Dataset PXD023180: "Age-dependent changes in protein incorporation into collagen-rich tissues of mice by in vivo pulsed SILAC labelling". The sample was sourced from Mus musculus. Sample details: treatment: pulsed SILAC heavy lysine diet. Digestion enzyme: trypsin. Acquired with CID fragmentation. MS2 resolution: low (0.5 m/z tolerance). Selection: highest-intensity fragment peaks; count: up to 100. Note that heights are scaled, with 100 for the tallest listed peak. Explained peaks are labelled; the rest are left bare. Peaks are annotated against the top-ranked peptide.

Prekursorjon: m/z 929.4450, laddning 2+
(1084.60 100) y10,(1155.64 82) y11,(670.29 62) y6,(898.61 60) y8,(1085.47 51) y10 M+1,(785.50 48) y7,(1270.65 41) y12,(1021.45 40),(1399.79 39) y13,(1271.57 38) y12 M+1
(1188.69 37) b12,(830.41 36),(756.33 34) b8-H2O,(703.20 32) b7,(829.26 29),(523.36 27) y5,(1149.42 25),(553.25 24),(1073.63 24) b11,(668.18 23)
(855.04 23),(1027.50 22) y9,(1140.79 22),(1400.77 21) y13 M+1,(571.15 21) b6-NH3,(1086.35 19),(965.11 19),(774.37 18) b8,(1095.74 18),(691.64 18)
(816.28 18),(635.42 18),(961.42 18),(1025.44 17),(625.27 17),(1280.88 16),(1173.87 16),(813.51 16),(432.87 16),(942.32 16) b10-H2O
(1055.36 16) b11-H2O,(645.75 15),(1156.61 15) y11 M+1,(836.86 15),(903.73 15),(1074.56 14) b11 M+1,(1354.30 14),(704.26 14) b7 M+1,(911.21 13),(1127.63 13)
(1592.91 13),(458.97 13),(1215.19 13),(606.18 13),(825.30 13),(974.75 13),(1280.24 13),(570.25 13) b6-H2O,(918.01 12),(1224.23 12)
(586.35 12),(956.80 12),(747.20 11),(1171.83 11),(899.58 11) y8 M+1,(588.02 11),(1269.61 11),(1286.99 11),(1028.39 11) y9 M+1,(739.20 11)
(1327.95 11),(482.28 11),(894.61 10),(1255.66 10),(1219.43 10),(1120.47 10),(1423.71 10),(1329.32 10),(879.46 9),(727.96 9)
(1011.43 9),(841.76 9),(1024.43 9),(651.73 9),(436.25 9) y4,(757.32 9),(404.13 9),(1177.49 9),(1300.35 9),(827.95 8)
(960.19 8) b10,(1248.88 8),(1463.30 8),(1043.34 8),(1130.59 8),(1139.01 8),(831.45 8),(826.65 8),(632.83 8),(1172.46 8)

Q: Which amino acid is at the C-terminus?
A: Lysine, written K.

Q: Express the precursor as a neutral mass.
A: From (m/z − 1.00728) × 2 we get 1856.875 Da.

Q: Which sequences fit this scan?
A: SGEGQEDAGELDFSGLLK(+6)
Probability correct: 99%

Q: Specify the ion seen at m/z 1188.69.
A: It is b12 at m/z 1188.69: the first 12 residues (SGEGQEDAGELD), charge 1+.